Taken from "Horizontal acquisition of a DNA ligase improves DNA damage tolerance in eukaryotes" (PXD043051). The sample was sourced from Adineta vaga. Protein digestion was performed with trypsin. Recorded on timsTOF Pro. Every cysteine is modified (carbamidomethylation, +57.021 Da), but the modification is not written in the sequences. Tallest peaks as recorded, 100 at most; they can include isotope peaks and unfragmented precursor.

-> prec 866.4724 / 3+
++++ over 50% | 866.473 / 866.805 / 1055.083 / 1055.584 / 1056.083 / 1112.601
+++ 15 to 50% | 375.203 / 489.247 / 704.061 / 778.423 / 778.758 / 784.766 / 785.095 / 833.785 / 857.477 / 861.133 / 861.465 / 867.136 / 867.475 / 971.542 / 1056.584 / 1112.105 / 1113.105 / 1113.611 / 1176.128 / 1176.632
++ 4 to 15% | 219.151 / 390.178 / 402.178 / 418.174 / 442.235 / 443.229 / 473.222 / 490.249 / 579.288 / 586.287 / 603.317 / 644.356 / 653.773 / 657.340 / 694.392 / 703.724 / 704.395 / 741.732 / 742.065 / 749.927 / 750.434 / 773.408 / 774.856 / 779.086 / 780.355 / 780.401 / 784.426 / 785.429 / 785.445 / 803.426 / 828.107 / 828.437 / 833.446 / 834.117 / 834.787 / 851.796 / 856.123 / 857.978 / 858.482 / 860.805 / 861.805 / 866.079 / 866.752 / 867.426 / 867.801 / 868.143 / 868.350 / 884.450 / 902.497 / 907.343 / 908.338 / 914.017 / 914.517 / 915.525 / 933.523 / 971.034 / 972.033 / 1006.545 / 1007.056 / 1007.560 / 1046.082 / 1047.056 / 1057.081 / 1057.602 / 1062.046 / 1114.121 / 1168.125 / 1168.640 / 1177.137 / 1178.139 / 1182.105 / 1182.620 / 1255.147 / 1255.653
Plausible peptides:
1. VFQNPANLSQLVNRPALGVHPTPQ | 90%
Modifications: none | Monoisotopic mass: 2596.3874 Da | Matched intensity: 74% | Cleavages seen: 11 of 23 | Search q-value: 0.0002 | Specificity: one end was not made by the enzyme | Residues whose order the peaks leave open: S9-Q10, L11-V19, P21-Q24
Ions assigned: 442.235 = y4, 579.288 = y5, 749.927 = y14^2, 857.477 = y16^2, 914.017 = y17^2, 971.034 = y18^2, 1006.545 = y19^2, 1055.083 = y20^2, 1112.105 = y21^2, 1176.128 = y22^2, 784.426 = y22^3, 833.446 = y23^3, 375.203 = b3, 489.247 = b4, 657.340 = b6, 884.450 = b8, 1046.082 = y20-18^2, 219.151 = a2, 860.805 = parent-17^3, 866.473 = parent^3, 390.178 = FQN internal, 443.229 = NLSQ internal, 490.249 = b4 M+1, 750.434 = y14^2 M+1, 784.766 = y22^3 M+1, 785.095 = y22^3 M+2, 785.429 = y22^3 M+3, 833.785 = y23^3 M+1, 834.117 = y23^3 M+2, 857.978 = y16^2 M+1, 858.482 = y16^2 M+2, 861.133 = parent-17^3 M+1, 861.465 = parent-17^3 M+2, 861.805 = parent-17^3 M+3, 866.805 = parent^3 M+1, 867.136 = parent^3 M+2, 867.475 = parent^3 M+3, 914.517 = y17^2 M+1, 971.542 = y18^2 M+1, 1055.584 = y20^2 M+1, 1056.083 = y20^2 M+2, 1056.584 = y20^2 M+3, 1112.601 = y21^2 M+1, 1113.105 = y21^2 M+2, 1113.611 = y21^2 M+3, 1176.632 = y22^2 M+1, 1177.137 = y22^2 M+2